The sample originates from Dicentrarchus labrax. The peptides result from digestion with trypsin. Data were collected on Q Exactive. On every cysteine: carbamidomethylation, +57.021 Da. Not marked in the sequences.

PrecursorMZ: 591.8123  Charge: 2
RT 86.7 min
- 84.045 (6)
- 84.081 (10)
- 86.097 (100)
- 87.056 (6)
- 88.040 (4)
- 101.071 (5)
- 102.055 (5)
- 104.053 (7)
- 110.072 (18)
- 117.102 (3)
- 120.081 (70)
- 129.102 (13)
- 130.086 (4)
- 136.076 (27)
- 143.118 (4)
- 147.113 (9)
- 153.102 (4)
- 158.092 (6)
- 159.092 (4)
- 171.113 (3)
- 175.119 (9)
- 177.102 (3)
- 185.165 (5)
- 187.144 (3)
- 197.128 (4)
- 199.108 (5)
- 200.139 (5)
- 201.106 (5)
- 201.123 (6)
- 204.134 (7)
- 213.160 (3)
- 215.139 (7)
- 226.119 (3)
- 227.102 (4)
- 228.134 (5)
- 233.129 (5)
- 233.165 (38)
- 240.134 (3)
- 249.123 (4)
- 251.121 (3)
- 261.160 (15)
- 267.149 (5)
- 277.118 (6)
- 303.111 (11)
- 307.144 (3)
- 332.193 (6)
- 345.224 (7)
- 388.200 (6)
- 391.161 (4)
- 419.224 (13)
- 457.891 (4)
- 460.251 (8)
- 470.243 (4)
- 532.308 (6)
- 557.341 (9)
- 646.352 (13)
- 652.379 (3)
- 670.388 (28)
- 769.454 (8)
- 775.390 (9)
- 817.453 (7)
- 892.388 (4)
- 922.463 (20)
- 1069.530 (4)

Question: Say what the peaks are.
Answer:
y1 +K: 147.113
y2 +G: 204.134
y4 +GA: 332.193
y5 +S: 419.224
y6 +L: 532.308
y7 +N: 646.352
y8 +E: 775.390
y8++: 388.200
y9 +F: 922.463
y10 +F: 1069.530
b2 +IF: 261.160
y1-H2O: 129.102
y1-NH3: 130.086
a2: 233.165
internal NL-CO: 200.139
internal LS: 201.123
internal NL: 228.134
internal FE-CO: 249.123
internal FE: 277.118
internal FEN: 391.161
Imm-E-H2O: 84.045
Imm-K-NH3: 84.081
Imm-L/I: 86.097
Imm-N: 87.056
Imm-E: 102.055
Imm-F: 120.081

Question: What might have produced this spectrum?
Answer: IFFENLSGAGK (very high, 99%)